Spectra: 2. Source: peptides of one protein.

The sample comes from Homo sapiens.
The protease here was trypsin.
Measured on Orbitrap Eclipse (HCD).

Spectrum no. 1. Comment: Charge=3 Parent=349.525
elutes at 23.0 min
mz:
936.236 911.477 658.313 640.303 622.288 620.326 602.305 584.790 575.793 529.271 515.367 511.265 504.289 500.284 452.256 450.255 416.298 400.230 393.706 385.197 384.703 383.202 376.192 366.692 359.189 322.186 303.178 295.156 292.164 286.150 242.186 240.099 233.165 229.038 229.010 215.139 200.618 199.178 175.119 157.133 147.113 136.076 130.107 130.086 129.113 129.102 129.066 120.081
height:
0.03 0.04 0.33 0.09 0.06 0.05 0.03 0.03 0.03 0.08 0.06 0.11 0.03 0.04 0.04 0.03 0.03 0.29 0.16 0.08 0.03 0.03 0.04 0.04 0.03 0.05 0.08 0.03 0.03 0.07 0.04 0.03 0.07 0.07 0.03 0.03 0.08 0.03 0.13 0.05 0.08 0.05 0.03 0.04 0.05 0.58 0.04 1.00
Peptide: FLKEEPQR (99%)
Interpreted peaks: 120.08 F immonium, 129.11 R immonium, 175.12 y1, 200.62 y3^2+, 233.17 a2, 242.19 internal-LK, 286.15 y2-NH3, 303.18 y2, 383.20 y3-NH3, 384.70 y6-H2O^2+, 385.20 y6-NH3^2+, 393.71 y6^2+, 400.23 y3, 450.26 y7^2+, 500.28 b4-H2O, 511.27 y4-H2O, 529.27 y4, 640.30 y5-H2O, 658.31 y5

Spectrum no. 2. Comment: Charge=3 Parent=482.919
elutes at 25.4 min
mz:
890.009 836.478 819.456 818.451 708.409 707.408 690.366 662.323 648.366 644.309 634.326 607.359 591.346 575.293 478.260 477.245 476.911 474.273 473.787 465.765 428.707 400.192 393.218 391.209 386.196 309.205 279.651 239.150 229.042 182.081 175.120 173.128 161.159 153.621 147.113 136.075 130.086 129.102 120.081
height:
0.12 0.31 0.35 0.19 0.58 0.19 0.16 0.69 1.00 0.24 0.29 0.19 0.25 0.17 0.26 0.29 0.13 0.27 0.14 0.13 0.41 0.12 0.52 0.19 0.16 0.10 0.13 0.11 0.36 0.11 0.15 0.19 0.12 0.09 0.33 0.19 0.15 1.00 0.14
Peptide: RSFPSSHGLTTTR (99%)
Interpreted peaks: 120.08 F immonium, 175.12 y1, 391.21 b3, 393.22 y7^2+, 400.19 b7^2+, 428.71 b8^2+, 476.91 precursor-H2O^3+, 477.25 precursor-NH3^3+, 478.26 y4, 575.29 b5, 591.35 y5, 634.33 a6, 644.31 b6-H2O, 648.37 y6, 662.32 b6

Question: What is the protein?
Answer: SRC kinase signaling inhibitor 1 (SRCIN1, Q9C0H9).

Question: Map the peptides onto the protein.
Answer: FLKEEPQR (800-807), RSFPSSHGLTTTR (1011-1023).

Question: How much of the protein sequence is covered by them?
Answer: The covered part amounts to 21 of 1183 residues (2%).